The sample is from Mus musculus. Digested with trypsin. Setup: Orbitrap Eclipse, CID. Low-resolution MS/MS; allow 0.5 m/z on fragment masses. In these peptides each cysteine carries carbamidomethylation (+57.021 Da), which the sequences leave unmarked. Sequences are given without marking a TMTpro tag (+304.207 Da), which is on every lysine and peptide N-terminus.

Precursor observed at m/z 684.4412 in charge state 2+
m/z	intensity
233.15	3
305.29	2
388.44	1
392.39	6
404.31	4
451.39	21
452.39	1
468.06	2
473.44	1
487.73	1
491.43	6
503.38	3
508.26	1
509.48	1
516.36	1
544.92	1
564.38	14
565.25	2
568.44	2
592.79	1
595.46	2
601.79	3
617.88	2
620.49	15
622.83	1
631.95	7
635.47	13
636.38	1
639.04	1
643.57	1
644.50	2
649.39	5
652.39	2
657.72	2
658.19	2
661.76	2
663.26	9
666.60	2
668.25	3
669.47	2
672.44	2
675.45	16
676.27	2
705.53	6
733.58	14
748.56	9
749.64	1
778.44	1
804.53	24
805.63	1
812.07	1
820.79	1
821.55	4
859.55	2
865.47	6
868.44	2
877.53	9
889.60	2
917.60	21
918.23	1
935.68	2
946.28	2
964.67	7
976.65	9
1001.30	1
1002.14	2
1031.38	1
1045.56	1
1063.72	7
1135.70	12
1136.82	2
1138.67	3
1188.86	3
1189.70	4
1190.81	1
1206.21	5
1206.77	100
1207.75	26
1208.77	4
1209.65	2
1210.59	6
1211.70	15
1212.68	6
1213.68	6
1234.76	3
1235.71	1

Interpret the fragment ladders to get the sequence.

Neutral precursor mass: 1366.868 Da, from m/z 684.4412 at charge 2+.

For the y series, read from the C-terminus and start from water plus a proton (19.018):
y1 451.39: +432.37 = K(+304.21)
y2 564.38: +112.99 = L/I
y 865.47: +301.09 = a gap (could be D + W, in either order)
y 964.67: +99.20 = V
Last y ion to MH+: 403.21 = V with the terminal +304.21

Starting from a proton (1.007), the b series reads from the N-terminus:
b1 404.31: +403.30 = V with the terminal +304.21
b2 503.38: +99.07 = V
b4 705.53: +202.15 = a gap (could be A + M, or D + S, or T + T, in either order)
b5 804.53: +99.00 = V
b6 917.60: +113.07 = L/I
The gap from the last b ion to the whole peptide (MH+, less water) is 432.26, which corresponds to K(+304.21)

That gives VV[202.15 Da]VLK; these steps do not settle the rest. L stands for leucine or isoleucine, which have the same mass.

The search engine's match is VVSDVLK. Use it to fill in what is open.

Gap 202.15 -> SD (202.059)
Calculated mass 1366.868 Da; observed 1366.868 Da.

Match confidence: confident, 99%
Annotation: b1 404.31 | y1 451.39 | y1 M+1 452.39 | b2 503.38 | y2 564.38 | y2 M+1 565.25 | p-H2O²⁺ 675.45 | b4 705.53 | b5 804.53 | b5 M+1 805.63 | y5 865.47 | b6 917.60 | y6 964.67